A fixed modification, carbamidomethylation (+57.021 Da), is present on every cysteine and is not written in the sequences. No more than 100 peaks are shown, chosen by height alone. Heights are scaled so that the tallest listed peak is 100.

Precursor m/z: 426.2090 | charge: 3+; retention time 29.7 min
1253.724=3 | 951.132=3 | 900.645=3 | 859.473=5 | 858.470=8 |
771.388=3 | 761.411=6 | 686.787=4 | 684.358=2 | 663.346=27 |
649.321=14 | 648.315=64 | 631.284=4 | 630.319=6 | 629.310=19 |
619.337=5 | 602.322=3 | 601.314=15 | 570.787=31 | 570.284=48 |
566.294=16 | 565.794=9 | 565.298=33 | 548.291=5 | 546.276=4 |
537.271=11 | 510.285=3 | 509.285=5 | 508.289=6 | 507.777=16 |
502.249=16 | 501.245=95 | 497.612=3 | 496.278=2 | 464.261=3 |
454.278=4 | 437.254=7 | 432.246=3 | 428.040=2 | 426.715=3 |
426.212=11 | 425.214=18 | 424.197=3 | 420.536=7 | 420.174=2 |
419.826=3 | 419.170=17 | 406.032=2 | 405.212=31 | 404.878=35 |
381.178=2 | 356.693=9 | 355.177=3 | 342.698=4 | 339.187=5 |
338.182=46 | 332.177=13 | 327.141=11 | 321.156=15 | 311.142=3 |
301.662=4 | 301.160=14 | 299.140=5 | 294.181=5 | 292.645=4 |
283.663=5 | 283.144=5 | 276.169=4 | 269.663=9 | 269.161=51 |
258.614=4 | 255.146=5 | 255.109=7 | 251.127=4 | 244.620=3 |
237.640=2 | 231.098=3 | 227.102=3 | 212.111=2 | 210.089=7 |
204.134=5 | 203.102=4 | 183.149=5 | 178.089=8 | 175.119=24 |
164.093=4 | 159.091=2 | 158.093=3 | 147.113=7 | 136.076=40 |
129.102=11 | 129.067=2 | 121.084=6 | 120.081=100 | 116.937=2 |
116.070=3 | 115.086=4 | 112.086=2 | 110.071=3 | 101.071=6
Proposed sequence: M[+15.9949]DRPIFYYR
Posterior probability: 99%
PTMs: oxidation on M1
Elemental formula: C59H85N15O15S
Matched intensity: 57%
From protein: N-acetylgalactosamine-6-sulfatase (GALNS, P34059)
Protein positions: 378-386
Precursor neutral mass: 1275.605 Da
Residues the ladder does not order: none
Peaks accounted for:
175.12,y1
338.18,y2
501.25,y3
251.13,y3++
648.32,y4
507.78,y7++
565.30,y8++
419.17,b3
210.09,b3++
258.61,b4++
629.31,b5
158.09,y1-NH3
321.16,y2-NH3
631.28,y4-NH3
601.31,a5
404.88,prec-CH4SO+++
420.54,prec-NH3+++
426.21,prec+++
283.14,int FY-CO
311.14,int FY
112.09,R-NH3 immonium
120.08,F immonium
136.08,Y immonium
121.08,F immonium isotope
339.19,y2 isotope
405.21,prec-CH4SO+++ isotope
420.17,b3 isotope
502.25,y3 isotope
602.32,a5 isotope
630.32,b5 isotope
649.32,y4 isotope

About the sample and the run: The sample derives from Homo sapiens. Protein extracts digested with trypsin, each sample separated into about 24 fractions, analysed by nanoLC-MS/MS on LTQ Orbitrap Velos or LTQ Orbitrap Elite. Fragmentation was done with HCD.